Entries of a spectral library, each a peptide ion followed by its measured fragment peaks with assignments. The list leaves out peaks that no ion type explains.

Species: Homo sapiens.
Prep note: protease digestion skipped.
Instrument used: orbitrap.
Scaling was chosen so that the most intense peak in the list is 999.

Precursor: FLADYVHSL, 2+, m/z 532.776
(86.097 594) immonium L/I
(110.072 148) immonium H
(120.081 999) immonium F
(132.103 50) y1+
(136.076 160) immonium Y
(157.134 29) internal LA-CO
(185.128 18) internal LA
(187.072 12) internal AD
(201.124 34) y2-H2O+
(225.099 48) internal HS
(233.166 403) a2+
(237.135 16) internal VH
(261.160 81) b2+
(338.184 74) y3-H2O+
(350.138 48) internal ADY
(356.194 148) y3+
(437.250 17) y4-H2O+
(455.262 24) y4+
(618.334 20) y5+
(733.352 25) y6+
(804.385 81) y7+
Assignment confidence: 99%

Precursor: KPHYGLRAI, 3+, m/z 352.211
(84.082 999) immonium K-NH3
(86.097 196) immonium L/I
(110.072 373) immonium H
(132.102 14) y1+
(136.076 367) immonium Y
(143.118 22) internal GL-CO
(171.113 10) internal GL
(173.598 34) b3-NH3++
(203.137 10) y2+
(207.124 102) internal PH-CO
(209.129 54) b2-NH3+
(226.156 64) b2+
(235.120 319) internal PH
(327.216 15) internal GLR
(342.214 15) y3-NH3+
(345.204 26) b3-H2O+
(346.191 28) b3-NH3+
(346.535 39) prec-NH3+++
(359.241 41) y3+
(363.216 39) b3+
(398.182 16) internal PHY
(463.765 165) y8++
(472.324 53) y4+
(490.279 23) internal YGLR
(529.347 435) y5+
(692.411 564) y6+
(829.476 589) y7+
Assignment confidence: 99%

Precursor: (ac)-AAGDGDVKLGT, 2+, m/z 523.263
(74.061 136) immonium T
(84.081 510) immonium K-NH3
(86.061 95) a1+
(86.097 999) immonium L/I
(88.040 105) immonium D
(102.056 146) y1-H2O+
(114.056 208) b1+
(120.066 225) y1+
(157.097 145) a2+
(159.077 378) y2-H2O+
(177.087 100) y2+
(185.093 817) b2+
(230.077 80) internal GDG
(242.114 203) b3+
(244.094 636) internal AGD
(272.126 75) internal GDV
(272.161 127) y3-H2O+
(288.084 187) internal DGD
(301.117 77) internal AGDG
(345.105 125) internal GDGD
(387.153 96) internal DGDV
(393.708 79) y8-H2O++
(418.266 415) y4+
(435.228 73) b9++
(466.746 320) y10++
(499.323 94) y5-H2O+
(511.177 77) b6-H2O+
(517.335 468) y5+
(671.370 84) y7-H2O+
(689.386 185) y7+
(786.409 120) y8-H2O+
(804.418 95) y8+
(861.431 156) y9+
(914.462 243) y10-H2O+
Assignment confidence: 99%

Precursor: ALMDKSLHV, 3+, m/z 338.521
(72.080 117) immonium V
(84.081 93) immonium K-NH3
(86.097 999) immonium L/I
(104.053 422) immonium M
(110.072 228) immonium H
(118.087 44) y1+
(157.134 750) a2+
(185.129 92) b2+
(219.082 58) internal MD-CO
(237.137 33) y2-H2O+
(244.129 62) internal DK
(247.076 71) internal MD
(251.151 59) internal LH
(255.146 438) y2+
(283.669 39) y5-NH3++
(292.183 64) y5++
(349.696 101) y6++
(368.229 79) y3+
(406.211 21) y7-H2O++
(415.217 241) y7++
(437.254 20) y4-H2O+
(455.262 169) y4+
(462.202 19) internal MDKS
(466.279 80) internal KSLH
(471.758 55) y8++
(583.356 151) y5+
(680.378 42) y6-H2O+
(698.385 307) y6+
(829.429 45) y7+
Assignment confidence: 99%